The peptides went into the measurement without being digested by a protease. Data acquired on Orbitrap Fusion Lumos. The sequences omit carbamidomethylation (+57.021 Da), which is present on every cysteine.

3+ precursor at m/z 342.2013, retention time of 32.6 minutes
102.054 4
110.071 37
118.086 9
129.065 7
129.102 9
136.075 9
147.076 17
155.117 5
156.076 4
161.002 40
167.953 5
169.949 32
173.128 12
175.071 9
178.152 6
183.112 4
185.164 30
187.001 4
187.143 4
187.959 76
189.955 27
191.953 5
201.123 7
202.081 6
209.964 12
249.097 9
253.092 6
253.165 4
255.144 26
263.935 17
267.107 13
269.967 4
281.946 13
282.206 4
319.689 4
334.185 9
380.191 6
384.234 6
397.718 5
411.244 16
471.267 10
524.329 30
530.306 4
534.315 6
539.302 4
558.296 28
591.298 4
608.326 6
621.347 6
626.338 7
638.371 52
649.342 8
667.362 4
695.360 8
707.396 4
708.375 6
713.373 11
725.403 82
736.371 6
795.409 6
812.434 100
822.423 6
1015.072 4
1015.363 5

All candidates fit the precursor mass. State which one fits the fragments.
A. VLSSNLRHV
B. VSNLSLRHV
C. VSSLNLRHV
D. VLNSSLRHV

Select A (VLSSNLRHV). For the b and y ions, the match counts are 8 for A, 4 for B, 6 for C and 5 for D.

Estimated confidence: very strong
Fragment assignments: 118.086 = y1; 255.144 = y2; 411.244 = y3; 524.329 = y4; 638.371 = y5; 319.689 = y5^2; 725.403 = y6; 812.434 = y7; 621.347 = y5-NH3; 707.396 = y6-H2O; 708.375 = y6-NH3; 795.409 = y7-NH3; 397.718 = y7-H2O^2; 185.164 = a2; 147.076 = int(SS-CO); 173.128 = int(LS-CO); 175.071 = int(SS); 183.112 = int(LS-H2O); 201.123 = int(LS); 202.081 = int(SN); 384.234 = int(NLR); 471.267 = int(SNLR); 110.071 = imm(H)